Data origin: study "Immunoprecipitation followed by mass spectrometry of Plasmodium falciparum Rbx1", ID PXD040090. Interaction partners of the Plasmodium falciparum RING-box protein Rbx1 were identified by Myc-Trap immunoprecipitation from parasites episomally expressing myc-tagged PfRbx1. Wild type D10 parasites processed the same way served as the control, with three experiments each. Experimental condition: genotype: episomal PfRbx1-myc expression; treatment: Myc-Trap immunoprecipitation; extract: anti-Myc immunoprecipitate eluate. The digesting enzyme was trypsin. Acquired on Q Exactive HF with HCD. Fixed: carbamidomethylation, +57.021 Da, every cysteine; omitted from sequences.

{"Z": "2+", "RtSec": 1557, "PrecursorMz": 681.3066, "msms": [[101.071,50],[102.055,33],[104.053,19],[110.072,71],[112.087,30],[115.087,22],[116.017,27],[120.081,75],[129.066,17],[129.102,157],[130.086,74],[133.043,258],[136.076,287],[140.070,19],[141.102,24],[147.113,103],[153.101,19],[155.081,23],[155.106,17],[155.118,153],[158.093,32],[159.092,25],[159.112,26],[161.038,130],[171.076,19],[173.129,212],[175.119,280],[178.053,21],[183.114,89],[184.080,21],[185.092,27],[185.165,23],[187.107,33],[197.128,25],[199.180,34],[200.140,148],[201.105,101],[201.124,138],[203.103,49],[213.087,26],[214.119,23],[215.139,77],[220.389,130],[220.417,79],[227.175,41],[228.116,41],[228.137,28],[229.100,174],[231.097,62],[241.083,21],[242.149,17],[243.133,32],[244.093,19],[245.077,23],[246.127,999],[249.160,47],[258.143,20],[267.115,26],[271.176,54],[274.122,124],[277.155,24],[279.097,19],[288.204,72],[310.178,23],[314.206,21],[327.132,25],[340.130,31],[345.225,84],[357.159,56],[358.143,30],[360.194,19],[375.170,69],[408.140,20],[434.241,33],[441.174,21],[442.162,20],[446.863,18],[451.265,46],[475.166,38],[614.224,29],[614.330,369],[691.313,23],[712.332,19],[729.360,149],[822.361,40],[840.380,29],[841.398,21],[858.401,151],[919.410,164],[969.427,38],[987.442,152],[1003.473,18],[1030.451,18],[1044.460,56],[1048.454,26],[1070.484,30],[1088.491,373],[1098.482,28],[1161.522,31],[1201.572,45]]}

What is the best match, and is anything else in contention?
{"CLTEEDYYIR": "firm, 99%"}

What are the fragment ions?
y1+ (175.119), y2+ (288.204), y3+ (451.265), y4+ (614.330), y5+ (729.360), y6+ (858.401), y7+ (987.442), y8+ (1088.491), y9+ (1201.572), b2+ (274.122), b3+ (375.170), y1-NH3+ (158.093), y2-NH3+ (271.176), y3-NH3+ (434.241), y5-NH3+ (712.332), y7-H2O+ (969.427), y8-H2O+ (1070.484), b3-H2O+ (357.159), a1+ (133.043), a2+ (246.127), internal LT-H2O (197.128), internal TE-CO (203.103), internal TE-H2O (213.087), internal LT (215.139), internal TE (231.097), internal ED (245.077), internal YI-CO (249.160), internal YI (277.155), internal DY (279.097), internal YY (327.132), internal EDY (408.140), internal DYY (442.162), internal TEED (475.166), imm(E) (102.055), imm(R-NH3) (112.087), imm(Y) (136.076)

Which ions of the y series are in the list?
y1, y2, y3, y4, y5, y6, y7, y8 and y9.